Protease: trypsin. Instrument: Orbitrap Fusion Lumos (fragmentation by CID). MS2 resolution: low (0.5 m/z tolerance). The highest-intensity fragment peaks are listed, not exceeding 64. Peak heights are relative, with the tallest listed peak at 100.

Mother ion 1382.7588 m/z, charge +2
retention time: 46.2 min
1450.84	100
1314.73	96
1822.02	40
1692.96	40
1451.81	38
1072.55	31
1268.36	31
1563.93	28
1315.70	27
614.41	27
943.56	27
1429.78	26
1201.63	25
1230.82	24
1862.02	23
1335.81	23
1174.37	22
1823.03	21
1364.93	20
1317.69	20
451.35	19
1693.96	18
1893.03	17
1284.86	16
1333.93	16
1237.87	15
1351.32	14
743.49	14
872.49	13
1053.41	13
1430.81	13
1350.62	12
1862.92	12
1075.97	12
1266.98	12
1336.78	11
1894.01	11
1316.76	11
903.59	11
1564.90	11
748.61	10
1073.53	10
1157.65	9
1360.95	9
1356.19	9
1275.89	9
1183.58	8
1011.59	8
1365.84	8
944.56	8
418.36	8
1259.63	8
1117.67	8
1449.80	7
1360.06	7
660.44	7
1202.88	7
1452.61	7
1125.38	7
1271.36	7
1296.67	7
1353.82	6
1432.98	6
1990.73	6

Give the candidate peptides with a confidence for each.
- [TMTpro]-ILENEK[TMTpro]DLEEAEEYK[TMTpro] (confidence 99%)

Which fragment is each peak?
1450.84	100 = b7
1314.73	96 = y8
1822.02	40 = b10
1692.96	40 = b9
1451.81	38 = b7+i
1072.55	31 = y6
1268.36	31 = unassigned
1563.93	28 = b8
1315.70	27 = y8+i
614.41	27 = y2
943.56	27 = y5
1429.78	26 = y9
1201.63	25 = y7
1230.82	24 = unassigned
1862.02	23 = y10
1335.81	23 = b6
1174.37	22 = y14²⁺
1823.03	21 = b10+i
1364.93	20 = unassigned
1317.69	20 = b6-H2O
451.35	19 = y1
1693.96	18 = b9+i
1893.03	17 = b11
1284.86	16 = unassigned
1333.93	16 = unassigned
1237.87	15 = unassigned
1351.32	14 = unassigned
743.49	14 = y3
872.49	13 = y4
1053.41	13 = y12²⁺
1430.81	13 = y9+i
1350.62	12 = unassigned
1862.92	12 = y10+i
1075.97	12 = unassigned
1266.98	12 = unassigned
1336.78	11 = b6+i
1894.01	11 = b11+i
1316.76	11 = unassigned
903.59	11 = b5
1564.90	11 = b8+i
748.61	10 = unassigned
1073.53	10 = y6+i
1157.65	9 = b14²⁺
1360.95	9 = unassigned
1356.19	9 = unassigned
1275.89	9 = unassigned
1183.58	8 = y7-H2O
1011.59	8 = b12²⁺
1365.84	8 = unassigned
944.56	8 = y5+i
418.36	8 = b1
1259.63	8 = unassigned
1117.67	8 = y13²⁺
1449.80	7 = unassigned
1360.06	7 = unassigned
660.44	7 = b3
1202.88	7 = unassigned
1452.61	7 = unassigned
1125.38	7 = unassigned
1271.36	7 = unassigned
1296.67	7 = y8-H2O
1353.82	6 = unassigned
1432.98	6 = b7-H2O
1990.73	6 = unassigned